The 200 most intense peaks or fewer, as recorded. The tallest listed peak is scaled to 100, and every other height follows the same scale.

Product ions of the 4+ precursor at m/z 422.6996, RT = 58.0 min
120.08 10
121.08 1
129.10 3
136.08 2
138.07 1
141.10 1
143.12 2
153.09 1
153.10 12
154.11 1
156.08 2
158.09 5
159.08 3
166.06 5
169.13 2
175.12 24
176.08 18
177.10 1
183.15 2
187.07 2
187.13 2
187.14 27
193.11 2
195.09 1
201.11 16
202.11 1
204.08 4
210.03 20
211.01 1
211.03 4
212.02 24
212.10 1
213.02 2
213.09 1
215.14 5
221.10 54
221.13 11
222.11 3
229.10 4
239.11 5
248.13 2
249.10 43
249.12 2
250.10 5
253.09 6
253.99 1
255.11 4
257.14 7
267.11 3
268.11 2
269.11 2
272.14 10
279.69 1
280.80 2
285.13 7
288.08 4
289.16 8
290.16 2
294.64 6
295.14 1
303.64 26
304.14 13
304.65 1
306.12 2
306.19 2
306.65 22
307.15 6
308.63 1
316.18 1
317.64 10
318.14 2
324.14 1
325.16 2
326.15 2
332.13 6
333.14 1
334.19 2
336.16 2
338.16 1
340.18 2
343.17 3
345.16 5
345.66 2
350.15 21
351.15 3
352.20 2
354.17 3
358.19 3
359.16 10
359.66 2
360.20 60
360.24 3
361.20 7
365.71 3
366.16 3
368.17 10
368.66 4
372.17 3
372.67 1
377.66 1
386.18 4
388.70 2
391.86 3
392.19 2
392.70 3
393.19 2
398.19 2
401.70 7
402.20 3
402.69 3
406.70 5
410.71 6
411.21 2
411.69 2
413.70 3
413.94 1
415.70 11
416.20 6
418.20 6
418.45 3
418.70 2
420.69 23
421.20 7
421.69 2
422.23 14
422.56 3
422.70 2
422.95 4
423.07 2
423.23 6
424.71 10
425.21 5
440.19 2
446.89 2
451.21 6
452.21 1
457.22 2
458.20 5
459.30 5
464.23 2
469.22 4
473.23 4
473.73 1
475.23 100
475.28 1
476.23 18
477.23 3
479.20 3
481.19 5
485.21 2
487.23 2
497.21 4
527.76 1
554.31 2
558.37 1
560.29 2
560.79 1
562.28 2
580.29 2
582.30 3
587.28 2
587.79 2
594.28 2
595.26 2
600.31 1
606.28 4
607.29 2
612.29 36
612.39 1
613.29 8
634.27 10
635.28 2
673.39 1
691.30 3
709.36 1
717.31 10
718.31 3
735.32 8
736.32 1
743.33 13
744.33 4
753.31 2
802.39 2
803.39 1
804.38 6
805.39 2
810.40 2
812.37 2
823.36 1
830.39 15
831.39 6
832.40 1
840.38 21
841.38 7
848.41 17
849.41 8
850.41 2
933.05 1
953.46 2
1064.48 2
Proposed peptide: [Gln->pyro-Glu]-QHTFHTLPMHDANR (confidence 99%)
Modified residues: cyclisation to pyroglutamate on the N-terminus; Chemical formula: C73H106N24O21S; Monoisotopic mass: 1686.7685 Da; Matched intensity: 71%; Bonds covered: 12 of 13; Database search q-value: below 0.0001; Taxon: Leishmania tarentolae; Measured neutral mass: 1686.769 Da; Order not shown by the fragments: Q1-H2
Annotation:
120.08 imm. F
121.08 imm. F isotope
158.09 y1-NH3
159.08 DA-CO internal
175.12 y1
187.07 DA internal
187.14 TL-CO internal
201.11 PM-CO internal
202.11 PM-CO internal isotope
215.14 TL internal
221.10 a2
221.13 TF-CO internal
222.11 a2 isotope
229.10 PM internal
239.11 HT internal
249.10 b2
249.12 TF internal
250.10 b2 isotope
253.09 HD internal
257.14 FH-CO internal
269.11 MH internal
272.14 y2-NH3
280.80 y7+++
285.13 FH internal
289.16 y2
306.65 y5++
307.15 y5++ isotope
308.63 b5-H2O++
317.64 b5++
318.14 b5++ isotope
332.13 b3-H2O
334.19 HTL-H2O internal
343.17 y3-NH3
350.15 b3
351.15 b3 isotope
352.20 HTL internal
359.16 b6-H2O++
359.66 b6-H2O++ isotope
360.20 y3
361.20 y3 isotope
366.16 PMH internal
368.17 b6++
368.66 b6++ isotope
372.17 y6++
372.67 y6++ isotope
386.18 HTF internal
411.69 y7-H2O++
415.70 b7-H2O++
416.20 b7-H2O++ isotope
418.20 precursor-H2O++++
418.45 precursor-NH3++++
418.70 precursor-NH3++++ isotope
420.69 y7++
421.20 y7++ isotope
421.69 y7++ 2nd isotope
422.70 precursor++++
422.95 precursor++++ isotope
424.71 b7++
425.21 b7++ isotope
446.89 y11+++
457.22 y4-H2O
458.20 y4-NH3
464.23 b8-H2O++
469.22 a4
473.23 b8++
473.73 b8++ isotope
475.23 y4
476.23 y4 isotope
477.23 y4 2nd isotope
479.20 b4-H2O
481.19 PMHD internal
487.23 TFHT internal
497.21 b4
527.76 y9++
587.28 y10-H2O++
587.79 y10-H2O++ isotope
594.28 y5-H2O
595.26 y5-NH3
606.28 a5
607.29 a5 isotope
612.29 y5
613.29 y5 isotope
634.27 b5
635.28 b5 isotope
717.31 b6-H2O
718.31 b6-H2O isotope
735.32 b6
736.32 b6 isotope
743.33 y6
744.33 y6 isotope
823.36 y7-NH3
830.39 b7-H2O
831.39 b7-H2O isotope
840.38 y7
841.38 y7 isotope
848.41 b7
849.41 b7 isotope
953.46 y8

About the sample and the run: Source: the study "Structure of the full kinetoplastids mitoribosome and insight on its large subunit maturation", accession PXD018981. Species in the dataset: Leishmania tarentolae and Trypanosoma cruzi cruzi. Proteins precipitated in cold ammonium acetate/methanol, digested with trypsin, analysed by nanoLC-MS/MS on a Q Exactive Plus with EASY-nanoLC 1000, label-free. The protease used was trypsin. The method of fragmentation was HCD.